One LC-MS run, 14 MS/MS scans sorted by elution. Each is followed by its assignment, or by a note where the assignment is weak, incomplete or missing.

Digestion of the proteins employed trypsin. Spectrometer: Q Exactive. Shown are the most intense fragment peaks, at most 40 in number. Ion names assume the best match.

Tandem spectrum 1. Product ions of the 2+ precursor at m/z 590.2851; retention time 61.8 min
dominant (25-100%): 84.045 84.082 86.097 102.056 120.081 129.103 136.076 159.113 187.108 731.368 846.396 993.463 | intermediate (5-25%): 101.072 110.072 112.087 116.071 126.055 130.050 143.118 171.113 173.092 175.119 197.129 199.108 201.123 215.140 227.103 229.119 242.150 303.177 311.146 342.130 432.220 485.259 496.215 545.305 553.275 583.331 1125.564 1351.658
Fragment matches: y(1) +R (175.119); y(3) +AG (303.177); y(4) +E (432.220); y(5) +L (545.305); y(7) +GE (731.368); y(8) +D (846.396); y(9) +F (993.463); b(2) +SV (187.108); a(2) (159.113); imm E-H2O (84.045); imm L/I (86.097); imm E (102.056); imm R-NH3 (112.087); imm F (120.081)
Peptide: SVFDGELEAGR
Match probability: 0.99
Error: -0.9 ppm | Measured neutral mass: 1178.556 Da

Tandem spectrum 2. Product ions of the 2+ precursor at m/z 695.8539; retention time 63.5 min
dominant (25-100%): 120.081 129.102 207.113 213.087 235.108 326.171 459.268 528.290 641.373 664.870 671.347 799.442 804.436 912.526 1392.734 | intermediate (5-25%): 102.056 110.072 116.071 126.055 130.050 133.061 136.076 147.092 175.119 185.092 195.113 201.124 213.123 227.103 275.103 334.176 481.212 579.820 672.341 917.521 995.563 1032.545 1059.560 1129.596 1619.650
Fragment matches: y(1) +R (175.119); y(5) (528.290); y(6) +I (641.373); y(7) +Y (804.436); y(8) +I (917.521); y(8) 2+ (459.268); y(9) +D (1032.545); y(10) +P (1129.596); int PDI (326.171); imm Y (136.076)
Peptide: SSSPDIYIPQAGR
Match probability: 0.99
Error: +3.2 ppm | Measured neutral mass: 1389.693 Da

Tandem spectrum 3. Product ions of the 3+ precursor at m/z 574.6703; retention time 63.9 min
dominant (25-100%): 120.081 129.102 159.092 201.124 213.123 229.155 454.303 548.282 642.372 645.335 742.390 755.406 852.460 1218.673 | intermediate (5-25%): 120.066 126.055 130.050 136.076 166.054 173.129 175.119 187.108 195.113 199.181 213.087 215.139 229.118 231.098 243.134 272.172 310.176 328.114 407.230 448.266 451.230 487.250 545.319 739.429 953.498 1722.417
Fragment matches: y(1) +R (175.119); y(2) +P (272.172); y(6) (755.406); y(7) +P (852.460); y(8) +T (953.498)
Peptide: VKGGLSIITPPEKEPR picked at isotope +1
Match probability: 0.90
Measured neutral mass: 1720.989 Da (M+1 peak)

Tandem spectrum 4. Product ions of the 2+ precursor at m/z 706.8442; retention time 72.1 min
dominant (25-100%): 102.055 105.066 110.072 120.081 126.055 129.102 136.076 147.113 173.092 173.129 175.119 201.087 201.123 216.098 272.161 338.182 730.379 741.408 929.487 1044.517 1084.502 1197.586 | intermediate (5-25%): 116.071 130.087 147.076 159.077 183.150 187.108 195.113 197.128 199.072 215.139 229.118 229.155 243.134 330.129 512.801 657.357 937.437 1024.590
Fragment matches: y(1) +R (175.119); y(2) +Y (338.182); y(7) (937.437); y(8) +F (1084.502); y(9) +L (1197.586); b(2) +SQ (216.098); b(2)-NH3 (199.072); imm E (102.055); imm F (120.081); imm Y (136.076)
Peptide: SQLFENLQN[Deamidated]YR
Match probability: 0.80
Could also be: SQLFEN[Deamidated]LQNYR (prob. 0.15)
Localization is not certain.
Measured neutral mass: 1411.674 Da

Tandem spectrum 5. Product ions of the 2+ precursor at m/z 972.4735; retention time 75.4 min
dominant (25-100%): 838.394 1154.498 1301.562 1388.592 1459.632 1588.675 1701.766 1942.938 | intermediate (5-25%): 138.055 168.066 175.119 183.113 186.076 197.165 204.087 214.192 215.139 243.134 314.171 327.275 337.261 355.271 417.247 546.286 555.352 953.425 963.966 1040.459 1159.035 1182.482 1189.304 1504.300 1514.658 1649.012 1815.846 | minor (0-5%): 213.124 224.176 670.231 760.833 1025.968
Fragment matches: y(1) +R (175.119); y(3) +IE (417.247); y(4) +E (546.286); y(6) +YE (838.394); y(7) +D (953.425); y(8) +S (1040.459); y(9) +N (1154.498); y(10) +F (1301.562); y(11) +S (1388.592); y(12) +A (1459.632); y(13) +E (1588.675); y(14) +L (1701.766); b(3) +KIL (355.271); b(5) +EA (555.352); b(2)-H2O (224.176); b(3)-H2O (337.261); a(2) (214.192); a(3) (327.275); precursor (1942.938); int LE-CO (215.139); int LE (243.134); int LEA (314.171)
Peptide: KILEASFNSDYEEIER picked at isotope +1
Match probability: 0.99
Measured neutral mass: 1942.932 Da (M+1 peak)

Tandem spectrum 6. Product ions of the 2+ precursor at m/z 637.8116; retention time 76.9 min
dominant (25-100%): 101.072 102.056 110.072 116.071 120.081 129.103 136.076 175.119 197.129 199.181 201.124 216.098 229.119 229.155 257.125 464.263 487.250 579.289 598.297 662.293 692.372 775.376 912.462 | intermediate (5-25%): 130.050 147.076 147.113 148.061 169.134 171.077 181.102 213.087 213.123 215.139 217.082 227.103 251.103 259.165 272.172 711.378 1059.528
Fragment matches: y(1) +R (175.119); y(4) +AAF (464.263); y(5) +N[Deamidated] (579.289); y(6) +I (692.372); y(8) +GY (912.462); y(9) +F (1059.528); b(2) +TN (216.098); imm F (120.081); imm Y (136.076)
Peptide: TNFGYIN[Deamidated]AAFR
Match probability: 0.99
Error: -0.4 ppm | Measured neutral mass: 1273.609 Da

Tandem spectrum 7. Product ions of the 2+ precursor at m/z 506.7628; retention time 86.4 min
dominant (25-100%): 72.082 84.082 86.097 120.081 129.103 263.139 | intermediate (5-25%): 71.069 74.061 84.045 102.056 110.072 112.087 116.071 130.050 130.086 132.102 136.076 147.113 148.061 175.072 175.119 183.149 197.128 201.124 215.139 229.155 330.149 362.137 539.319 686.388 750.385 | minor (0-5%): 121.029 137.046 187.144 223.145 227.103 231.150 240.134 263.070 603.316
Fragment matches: no ion series assigned
Peptide: not identified
Measured neutral mass: 1011.511 Da

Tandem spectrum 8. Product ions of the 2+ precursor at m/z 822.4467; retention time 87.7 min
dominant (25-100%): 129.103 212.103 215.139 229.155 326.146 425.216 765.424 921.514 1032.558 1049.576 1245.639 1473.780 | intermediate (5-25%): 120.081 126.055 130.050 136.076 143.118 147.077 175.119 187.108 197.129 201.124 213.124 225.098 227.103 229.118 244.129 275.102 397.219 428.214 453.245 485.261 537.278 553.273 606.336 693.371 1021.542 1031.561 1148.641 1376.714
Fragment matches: y(2) +PI (229.155); y(4) +HS (453.245); y(8) (765.424); y(10) +GV (921.514); y(11) +Q (1049.576); y(12) +V (1148.641); y(15) +PNN (1473.780); y(11)-H2O (1031.561); a(2) (143.118); int PN (212.103); int HS (225.098); int PNN (326.146); int PNNV (425.216); int PNNVQ (553.273)
Peptide: GLPNNVQGVAGLAHSPI
Match probability: 0.99
Error: -0.2 ppm | Measured neutral mass: 1642.879 Da

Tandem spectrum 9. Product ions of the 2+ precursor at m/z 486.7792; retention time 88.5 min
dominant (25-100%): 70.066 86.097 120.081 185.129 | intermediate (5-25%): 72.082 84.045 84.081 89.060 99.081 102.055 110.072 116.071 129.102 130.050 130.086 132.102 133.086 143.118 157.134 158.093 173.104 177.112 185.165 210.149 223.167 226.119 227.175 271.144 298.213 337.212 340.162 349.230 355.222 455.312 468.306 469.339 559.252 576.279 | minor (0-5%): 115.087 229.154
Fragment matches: y(5) (576.279); b(2) +AL (185.129); b(3) +I (298.213); y(5)-NH3 (559.252); a(2) (157.134); int PQ (226.119); int LI (227.175); int PQN (340.162); imm P (70.066); imm V (72.082); imm Q-NH3 (84.045); imm L/I (86.097); imm F (120.081)
Peptide: ALIVPQNFA
Match probability: 0.40
Could also be: something else (prob. 0.60)
Measured neutral mass: 971.544 Da

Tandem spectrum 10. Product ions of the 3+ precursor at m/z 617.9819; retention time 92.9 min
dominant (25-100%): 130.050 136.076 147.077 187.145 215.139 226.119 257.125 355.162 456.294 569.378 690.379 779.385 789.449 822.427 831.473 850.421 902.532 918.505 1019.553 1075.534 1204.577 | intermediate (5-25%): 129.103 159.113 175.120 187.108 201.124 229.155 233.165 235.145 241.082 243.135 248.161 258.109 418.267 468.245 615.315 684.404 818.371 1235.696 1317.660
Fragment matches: y(1) +Q (147.077); b(6) (779.385); b(7) +A (850.421); b(9) +PQ (1075.534); b(10) +E (1204.577); b(11) +I (1317.660); y(1)-NH3 (130.050); y(2)-H2O (257.125); y(2)-NH3 (258.109); a(7) (822.427); int PQE (355.162); int PQEI (468.245); int PQEIF (615.315); imm Y (136.076)
Peptide: RPFYTNAPQEIFIQQ
Match probability: 0.90
Error: -4.1 ppm | Measured neutral mass: 1850.924 Da

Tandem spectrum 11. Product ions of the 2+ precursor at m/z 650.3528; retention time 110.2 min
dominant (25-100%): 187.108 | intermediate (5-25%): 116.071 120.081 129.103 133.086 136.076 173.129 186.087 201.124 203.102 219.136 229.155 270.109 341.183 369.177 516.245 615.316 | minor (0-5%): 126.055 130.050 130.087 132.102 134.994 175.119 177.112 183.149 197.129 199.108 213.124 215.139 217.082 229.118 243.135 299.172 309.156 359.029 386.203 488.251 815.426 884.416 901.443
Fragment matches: y(2) +PA (187.108); b(2) +AN (186.087); b(3) +L (299.172); b(4) +S (386.203); b(9) (901.443); b(4)-NH3 (369.177); b(9)-NH3 (884.416); int LS-CO (173.129); int LS (201.124); int PGD (270.109); int PGDVF (516.245); int PGDVFV (615.316); imm F (120.081)
Peptide: ANLSPGDVFVIPA
Match probability: 0.60
Could also be: something else (prob. 0.40)
Measured neutral mass: 1298.691 Da

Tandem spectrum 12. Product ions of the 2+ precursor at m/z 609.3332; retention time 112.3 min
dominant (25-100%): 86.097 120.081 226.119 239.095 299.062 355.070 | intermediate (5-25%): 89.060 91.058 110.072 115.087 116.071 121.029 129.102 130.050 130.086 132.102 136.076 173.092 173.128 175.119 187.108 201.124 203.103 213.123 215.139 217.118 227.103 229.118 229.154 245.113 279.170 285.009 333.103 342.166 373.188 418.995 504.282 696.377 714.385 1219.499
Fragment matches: y(1) +L (132.102); y(2) +F (279.170); y(4) +PQ (504.282); b(7) (714.385); b(7)-H2O (696.377); int PQF (373.188); imm L/I (86.097); imm F (120.081)
Peptide: LGPM[Oxidation]VTVPQFL
Match probability: 0.65
Could also be: something else (prob. 0.35)
Measured neutral mass: 1216.652 Da

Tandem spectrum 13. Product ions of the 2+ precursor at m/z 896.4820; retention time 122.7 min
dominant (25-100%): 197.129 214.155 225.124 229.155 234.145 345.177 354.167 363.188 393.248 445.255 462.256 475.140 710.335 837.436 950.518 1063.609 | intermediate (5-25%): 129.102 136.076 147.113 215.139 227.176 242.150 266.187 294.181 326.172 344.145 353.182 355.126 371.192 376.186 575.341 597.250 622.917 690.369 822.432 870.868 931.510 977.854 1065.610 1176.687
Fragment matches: y(1) +K (147.113); y(2) +S (234.145); y(3) +E (363.188); y(4) +V (462.256); y(5) +L (575.341); y(6) +D (690.369); y(7) +F (837.436); y(8) +L (950.518); y(9) +L (1063.609); y(10) +L (1176.687); b(2) +QL (242.150); b(3) +E (371.192); y(1)-H2O (129.102); y(3)-H2O (345.177); b(2)-NH3 (225.124); b(3)-H2O (353.182); b(3)-NH3 (354.167); b(5)-NH3 (597.250); b(6)-NH3 (710.335); b(7)-H2O (822.432); a(2) (214.155); int LL (227.176); int LFD (376.186)
Peptide: QLEENLLLFDLVESK picked at isotope +2
Match probability: 0.90
Could also be: QLEEN[Deamidated]LLLFDLVESK picked at isotope +1 (prob. 0.10)
Either deamidation, or the instrument picked a heavier isotope.
Measured neutral mass: 1790.949 Da (M+2 peak)

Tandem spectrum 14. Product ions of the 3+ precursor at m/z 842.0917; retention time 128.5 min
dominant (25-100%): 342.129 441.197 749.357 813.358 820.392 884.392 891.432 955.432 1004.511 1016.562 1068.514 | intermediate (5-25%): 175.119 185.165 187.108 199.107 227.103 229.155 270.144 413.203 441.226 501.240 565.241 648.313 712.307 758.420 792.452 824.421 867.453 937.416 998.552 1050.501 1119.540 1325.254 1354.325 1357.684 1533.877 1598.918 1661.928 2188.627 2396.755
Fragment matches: y(1) +R (175.119); y(4) +NM[Oxidation]E (565.241); y(5) +F (712.307); y(6) +T (813.358); y(7) +A (884.392); y(8) +A (955.432); y(9) +I (1068.514); b(11) (1016.562); b(14) +PED (1357.684); y(4)-CH4SO (501.240); y(5)-CH4SO (648.313); y(6)-CH4SO (749.357); y(7)-CH4SO (820.392); y(8)-CH4SO (891.432); y(8)-H2O (937.416); y(9)-CH4SO (1004.511); y(9)-H2O (1050.501); y(21)-NH3 2+ (1119.540); b(11)-H2O (998.552); a(2) (185.165); int PE-CO (199.107); int PE (227.103); int PED (342.129); int PEDV (441.197)
Peptide: LVGATSSLSSIPEDVIAATFNM[Oxidation]ER
Match probability: 0.90
Error: +0.2 ppm | Measured neutral mass: 2523.253 Da